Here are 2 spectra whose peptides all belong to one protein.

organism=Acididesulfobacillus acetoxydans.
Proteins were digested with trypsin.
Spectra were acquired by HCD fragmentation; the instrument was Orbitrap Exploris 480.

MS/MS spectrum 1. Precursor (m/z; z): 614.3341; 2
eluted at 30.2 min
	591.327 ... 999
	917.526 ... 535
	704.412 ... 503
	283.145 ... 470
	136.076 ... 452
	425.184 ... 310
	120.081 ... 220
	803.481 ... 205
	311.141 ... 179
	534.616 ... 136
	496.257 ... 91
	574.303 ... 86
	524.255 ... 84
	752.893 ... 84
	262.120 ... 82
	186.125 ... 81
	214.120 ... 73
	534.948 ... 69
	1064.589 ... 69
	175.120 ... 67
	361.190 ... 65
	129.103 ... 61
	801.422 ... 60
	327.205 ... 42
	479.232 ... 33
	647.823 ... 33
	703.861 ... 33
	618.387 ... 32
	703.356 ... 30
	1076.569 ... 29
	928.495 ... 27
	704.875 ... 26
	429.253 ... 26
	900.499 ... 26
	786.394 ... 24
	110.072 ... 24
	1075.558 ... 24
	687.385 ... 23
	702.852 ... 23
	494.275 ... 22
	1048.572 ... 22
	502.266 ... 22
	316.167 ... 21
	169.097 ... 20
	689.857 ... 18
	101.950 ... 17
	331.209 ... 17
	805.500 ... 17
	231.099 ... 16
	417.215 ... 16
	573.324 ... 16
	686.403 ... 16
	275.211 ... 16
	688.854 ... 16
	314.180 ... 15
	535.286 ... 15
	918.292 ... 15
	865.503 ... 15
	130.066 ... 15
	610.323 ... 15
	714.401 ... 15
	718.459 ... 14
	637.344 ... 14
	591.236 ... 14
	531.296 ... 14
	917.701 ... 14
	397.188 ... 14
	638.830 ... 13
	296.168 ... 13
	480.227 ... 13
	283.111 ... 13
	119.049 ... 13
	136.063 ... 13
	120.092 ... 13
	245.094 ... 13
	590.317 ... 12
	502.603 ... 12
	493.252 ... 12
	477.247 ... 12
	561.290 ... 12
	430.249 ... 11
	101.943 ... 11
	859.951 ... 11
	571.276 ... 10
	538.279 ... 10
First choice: YFNVIPYGVR
Conf.: 99%
Assigned peaks: {"y1": 175.120, "y3": 331.209, "y4": 494.275, "y5": 591.327, "y5++": 296.168, "y6": 704.412, "y7": 803.481, "y8": 917.526, "y9": 1064.589, "b2": 311.141, "b3": 425.184, "b4": 524.255, "y3-NH3": 314.180, "y4-NH3": 477.247, "y5-NH3": 574.303, "y6-NH3": 687.385, "y8-NH3": 900.499, "a2": 283.145, "a3": 397.188, "a4": 496.257, "int. NV-CO": 186.125, "int. NV": 214.120, "int. FN": 262.120, "int. NVI": 327.205, "int. FNV": 361.190, "int. PYGV": 417.215, "imm. F": 120.081, "imm. Y": 136.076}

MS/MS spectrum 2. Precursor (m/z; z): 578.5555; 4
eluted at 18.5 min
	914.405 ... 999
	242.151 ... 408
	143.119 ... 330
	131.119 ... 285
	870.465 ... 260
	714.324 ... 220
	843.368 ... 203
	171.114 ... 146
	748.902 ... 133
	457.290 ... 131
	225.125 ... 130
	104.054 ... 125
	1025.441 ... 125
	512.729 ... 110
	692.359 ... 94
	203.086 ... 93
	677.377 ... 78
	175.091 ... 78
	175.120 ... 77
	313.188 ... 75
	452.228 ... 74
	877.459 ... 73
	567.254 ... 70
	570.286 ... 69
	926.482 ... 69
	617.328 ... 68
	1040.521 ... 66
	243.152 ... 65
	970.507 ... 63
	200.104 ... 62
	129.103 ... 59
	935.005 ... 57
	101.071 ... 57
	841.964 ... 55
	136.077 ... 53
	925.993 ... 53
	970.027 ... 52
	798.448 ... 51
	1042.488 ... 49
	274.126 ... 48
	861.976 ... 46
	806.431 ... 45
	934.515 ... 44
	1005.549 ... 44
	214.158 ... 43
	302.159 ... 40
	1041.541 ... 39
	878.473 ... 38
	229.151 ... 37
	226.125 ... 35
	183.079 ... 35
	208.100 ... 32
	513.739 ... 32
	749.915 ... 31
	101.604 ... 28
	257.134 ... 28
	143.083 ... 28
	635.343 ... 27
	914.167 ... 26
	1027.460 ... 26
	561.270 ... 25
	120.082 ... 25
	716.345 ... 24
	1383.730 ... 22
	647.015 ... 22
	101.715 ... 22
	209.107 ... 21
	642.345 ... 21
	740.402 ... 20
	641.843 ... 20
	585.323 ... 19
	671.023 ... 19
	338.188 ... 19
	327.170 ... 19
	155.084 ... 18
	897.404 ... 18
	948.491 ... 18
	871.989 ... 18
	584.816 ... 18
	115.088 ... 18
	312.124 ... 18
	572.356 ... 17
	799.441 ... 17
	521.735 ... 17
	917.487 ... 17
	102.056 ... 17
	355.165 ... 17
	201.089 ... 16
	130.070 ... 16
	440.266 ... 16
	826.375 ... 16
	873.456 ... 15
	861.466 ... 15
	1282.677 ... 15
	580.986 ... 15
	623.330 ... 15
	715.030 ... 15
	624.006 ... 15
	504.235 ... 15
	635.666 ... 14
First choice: AVMAAQGSVLTNKYAEGYPGKR
Conf.: 99%
Assigned peaks: {"y1": 175.120, "y4": 457.290, "y4++": 229.151, "y6": 677.377, "y7": 806.431, "y8": 877.459, "y9": 1040.521, "y10++": 584.816, "y11": 1282.677, "y11++": 641.843, "y12": 1383.730, "y12++": 692.359, "y13++": 748.902, "y14++": 798.448, "y15++": 841.964, "y16++": 870.465, "y17+++": 623.330, "y18++": 970.027, "y18+++": 647.015, "y19++": 1005.549, "b2": 171.114, "b3": 302.159, "b8": 716.345, "y4-NH3": 440.266, "y13-NH3++": 740.402, "y16-H2O++": 861.466, "y17-NH3++": 925.993, "a2": 143.119, "int. MAA": 274.126, "imm. Q": 101.071, "imm. E": 102.056, "imm. M": 104.054, "imm. Y": 136.077, "y11++ iso1": 642.345}
Likely co-fragmented peptide: LQAEFDNYR [z=2] - b2 242.151, b3 313.188, y3 452.228, y4 567.254, y5 714.324, y6 843.368, y7 914.405

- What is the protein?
  Serine hydroxymethyltransferase (glyA, A0A8S0W6D0).

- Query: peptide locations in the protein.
  AVMAAQGSVLTNKYAEGYPGKR (42-63), YFNVIPYGVR (139-148).

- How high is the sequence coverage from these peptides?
  32 of 418 amino acid residues (8%).